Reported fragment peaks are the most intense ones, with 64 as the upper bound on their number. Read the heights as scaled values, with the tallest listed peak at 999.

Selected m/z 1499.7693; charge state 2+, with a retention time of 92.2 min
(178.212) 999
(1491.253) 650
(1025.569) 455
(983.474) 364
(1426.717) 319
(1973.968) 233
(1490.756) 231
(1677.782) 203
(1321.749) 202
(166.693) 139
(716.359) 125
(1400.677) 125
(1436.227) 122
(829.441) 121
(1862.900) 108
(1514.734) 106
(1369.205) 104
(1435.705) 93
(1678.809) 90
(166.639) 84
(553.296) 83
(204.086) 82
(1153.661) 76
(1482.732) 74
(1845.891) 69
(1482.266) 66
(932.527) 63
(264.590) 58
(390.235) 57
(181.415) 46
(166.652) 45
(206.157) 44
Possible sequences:
1. C(+57.02)PFPLRPDNGFVNYPAKPVLYYKDK, near certain, 99%
Modified residues: carbamidomethylation on C1
Chemical formula: C142H208N34O36S
Calculated monoisotopic mass: 2997.5211 Da
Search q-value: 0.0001
Residues whose order the peaks leave open: C1-D8, N9-V12, P15-A16, P18-V19
Peak annotations: {"precursor-NH3 2+": 1491.253, "y8": 1025.569, "b8": 983.474, "b24 2+": 1426.717, "b17": 1973.968, "precursor-H2O 2+": 1490.756, "b14": 1677.782, "y11": 1321.749, "y5": 716.359, "b12": 1400.677, "y6": 829.441, "b13": 1514.734, "b23 2+": 1369.205, "y4": 553.296, "y9": 1153.661, "b16": 1845.891, "y3": 390.235}

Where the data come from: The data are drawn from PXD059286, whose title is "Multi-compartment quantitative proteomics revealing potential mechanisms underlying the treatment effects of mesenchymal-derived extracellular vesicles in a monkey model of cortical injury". Organism of origin: Macaca mulatta. Proteolysis: trypsin. Instrument: Orbitrap Fusion Lumos, HCD.